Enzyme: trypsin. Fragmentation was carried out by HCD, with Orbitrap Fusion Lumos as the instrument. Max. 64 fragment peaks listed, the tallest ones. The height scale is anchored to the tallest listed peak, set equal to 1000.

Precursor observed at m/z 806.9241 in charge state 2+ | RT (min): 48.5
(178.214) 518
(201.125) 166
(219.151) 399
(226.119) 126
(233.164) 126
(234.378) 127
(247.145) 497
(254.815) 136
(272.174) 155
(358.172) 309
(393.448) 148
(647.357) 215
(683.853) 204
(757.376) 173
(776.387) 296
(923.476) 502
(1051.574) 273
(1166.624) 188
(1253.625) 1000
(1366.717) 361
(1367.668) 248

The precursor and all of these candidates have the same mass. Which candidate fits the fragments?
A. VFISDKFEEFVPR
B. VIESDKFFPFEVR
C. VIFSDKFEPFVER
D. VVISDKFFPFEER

Answer: A

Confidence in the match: almost certain, 99%
Explained peaks: internal IS at 201.13, a_2 at 219.15, b_2 at 247.15, y_2 at 272.17, y_5 at 647.36, y_11²⁺ at 683.85, y_12²⁺ at 757.38, y_6 at 776.39, y_7 at 923.48, y_8 at 1051.57, y_10 at 1253.63, y_11 at 1366.72